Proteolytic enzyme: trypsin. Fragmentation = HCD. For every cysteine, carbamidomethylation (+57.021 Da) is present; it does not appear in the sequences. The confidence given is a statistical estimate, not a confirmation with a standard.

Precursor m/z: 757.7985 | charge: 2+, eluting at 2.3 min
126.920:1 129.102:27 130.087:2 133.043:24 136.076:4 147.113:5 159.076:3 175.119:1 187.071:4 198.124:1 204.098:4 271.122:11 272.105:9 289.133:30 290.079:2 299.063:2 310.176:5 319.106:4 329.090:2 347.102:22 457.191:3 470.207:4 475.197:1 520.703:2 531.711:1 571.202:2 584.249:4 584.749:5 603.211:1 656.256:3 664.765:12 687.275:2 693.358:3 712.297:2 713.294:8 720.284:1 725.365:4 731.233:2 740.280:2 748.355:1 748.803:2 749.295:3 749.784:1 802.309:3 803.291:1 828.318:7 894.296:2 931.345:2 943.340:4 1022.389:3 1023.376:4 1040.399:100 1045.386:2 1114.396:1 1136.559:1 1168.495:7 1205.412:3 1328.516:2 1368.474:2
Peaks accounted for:
  129.102 y1-H2O
  130.087 y1-NH3
  133.043 immonium C(cam)
  136.076 immonium Y
  147.113 y1
  159.076 a2
  187.071 b2
  289.133 internal CK
  290.079 internal EC
  310.176 y2
  319.106 a3
  329.090 b3-H2O
  347.102 b3
  457.191 b4-H2O
  470.207 y3
  475.197 b4
  520.703 y8++
  571.202 internal PDDEN
  584.249 y4
  584.749 y9++
  603.211 b10++
  656.256 y10-NH3++
  664.765 y10++
  687.275 b6
  713.294 y5
  720.284 y11-H2O++
  731.233 internal PDDENC
  802.309 b7
  828.318 y6
  931.345 b8
  943.340 y7
  1022.389 y8-H2O
  1023.376 y8-NH3
  1040.399 y8
  1045.386 b9
  1168.495 y9
  1205.412 b10
  1328.516 y10
  1368.474 b11
Sequences that fit:
  GECKPDDENCYK	99%
Calculated mass: 1513.5813 Da
Error: +0.7 ppm
Share of listed intensity explained: 86%
Cleavages seen: 10 of 11
Precursor neutral mass: 1513.582 Da
Residues whose order the peaks leave open: G1-E2